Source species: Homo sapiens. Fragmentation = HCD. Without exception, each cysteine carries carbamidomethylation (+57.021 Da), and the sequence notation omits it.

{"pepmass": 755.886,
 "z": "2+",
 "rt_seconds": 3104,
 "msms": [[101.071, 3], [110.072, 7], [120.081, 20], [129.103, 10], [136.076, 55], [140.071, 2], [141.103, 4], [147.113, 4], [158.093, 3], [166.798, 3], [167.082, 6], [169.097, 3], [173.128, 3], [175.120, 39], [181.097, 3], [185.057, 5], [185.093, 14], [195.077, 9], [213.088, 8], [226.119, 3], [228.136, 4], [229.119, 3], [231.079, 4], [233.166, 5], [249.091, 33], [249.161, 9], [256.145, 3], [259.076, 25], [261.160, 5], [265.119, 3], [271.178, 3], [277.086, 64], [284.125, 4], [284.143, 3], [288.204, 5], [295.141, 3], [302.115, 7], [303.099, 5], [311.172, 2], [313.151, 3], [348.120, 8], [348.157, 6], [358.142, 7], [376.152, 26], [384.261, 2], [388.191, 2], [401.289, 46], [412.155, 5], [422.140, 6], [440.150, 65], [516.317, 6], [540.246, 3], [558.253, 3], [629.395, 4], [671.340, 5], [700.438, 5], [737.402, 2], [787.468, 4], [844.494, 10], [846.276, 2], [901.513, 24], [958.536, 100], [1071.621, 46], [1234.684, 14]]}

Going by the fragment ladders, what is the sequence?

Converting the precursor at m/z 755.886 (2+) to neutral mass gives 1509.757 Da.

y ions: C-terminus first, starting mass water plus a proton (19.018):
y1 175.120: +156.102 = R
y2 288.204: +113.084 = L/I
y3 401.289: +113.085 = L/I
y4 516.317: +115.028 = D
y5 629.395: +113.078 = L/I
y6 700.438: +71.043 = A
y7 787.468: +87.030 = S
y8 844.494: +57.026 = G
y9 901.513: +57.019 = G
y10 958.536: +57.023 = G
y11 1071.621: +113.085 = L/I
y12 1234.684: +163.063 = Y
Between the last y ion and the whole peptide (MH+): 276.08 = possibly E + M(+15.99) (order not shown)

b series, read from the N-terminus, beginning at a proton (1.007):
b2 277.086: +276.079 = possibly E + M(+15.99) (order not shown)
b3 440.150: +163.064 = Y

Together the steps give <gap 276.079>YLGGGSALDLLR, with each open stretch written as its mass. L stands for leucine or isoleucine, which have the same mass.

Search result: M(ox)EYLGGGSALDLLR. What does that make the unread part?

276.079 = M(ox)E (calculated 276.078)
Calculated mass 1509.750 Da; observed 1509.757 Da.

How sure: near certain, 99%
Ions assigned: 958.536: y10; 440.150: b3; 277.086: b2; 136.076: imm. Y; 1071.621: y11; 401.289: y3; 175.120: y1; 249.091: a2; 376.152: b3-CH4SO; 259.076: b2-H2O; 901.513: y9; 1234.684: y12; 844.494: y8; 213.088: b2-CH4SO; 422.140: b3-H2O; 516.317: y4; 288.204: y2; 700.438: y6; 412.155: a3; 787.468: y7; 228.136: LGG internal; 629.395: y5; 271.178: y2-NH3; 229.119: LD internal; 158.093: y1-NH3; 384.261: y3-NH3